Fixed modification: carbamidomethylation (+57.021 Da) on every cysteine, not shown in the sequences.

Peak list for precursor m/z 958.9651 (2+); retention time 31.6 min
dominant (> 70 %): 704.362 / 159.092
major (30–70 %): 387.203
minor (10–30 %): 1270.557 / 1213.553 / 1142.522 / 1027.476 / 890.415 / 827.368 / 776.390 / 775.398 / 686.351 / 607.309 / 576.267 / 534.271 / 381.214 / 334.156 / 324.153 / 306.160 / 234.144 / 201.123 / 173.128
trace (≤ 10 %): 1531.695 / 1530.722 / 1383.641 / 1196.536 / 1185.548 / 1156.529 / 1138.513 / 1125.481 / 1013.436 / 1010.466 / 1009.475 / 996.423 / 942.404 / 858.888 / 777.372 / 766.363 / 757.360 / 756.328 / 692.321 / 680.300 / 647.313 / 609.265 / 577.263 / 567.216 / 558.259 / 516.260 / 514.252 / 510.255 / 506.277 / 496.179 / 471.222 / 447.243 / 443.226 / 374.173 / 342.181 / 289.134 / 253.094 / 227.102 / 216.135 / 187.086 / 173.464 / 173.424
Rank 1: SIWFINEHDAPPEFSK - 99%
Modifications: none; Monoisotopic mass: 1915.9105 Da; Cleavages seen: 13 of 15; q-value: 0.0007
Interpreted peaks: 704.362 y6, 159.092 immonium W, 387.203 b3, 173.128 a2, 775.398 y7, 607.309 y5, 234.144 y2, 381.214 y3, 306.160 internal-WF-CO, 534.271 b4, 890.415 y8, 1027.476 y9, 1270.557 y11, 1213.553 b10, 686.351 y6-H2O, 1142.522 b9, 334.156 internal-WF, 324.153 internal-PPE, 201.123 b2, 1383.641 y12, 496.179 internal-NEHD, 471.222 internal-PPEF, 757.360 y13-NH3^2+, 216.135 y2-H2O, 1530.722 y13, 692.321 y12^2+, 1156.529 y10, 374.173 internal-PEF, 506.277 a4, 516.260 b4-H2O, 227.102 internal-PE, 510.255 y4, 1009.475 b8-H2O, 253.094 internal-HD, 514.252 b8^2+, 1138.513 y10-H2O, 1196.536 b10-NH3, 1010.466 b8-NH3, 1125.481 b9-NH3

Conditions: Species sampled: Fusobacterium nucleatum subsp. nucleatum ATCC 23726. Recorded for this sample: strain: ATCC 23726. Proteins were cut into peptides with trypsin. MS/MS on Orbitrap Fusion, fragmentation by HCD.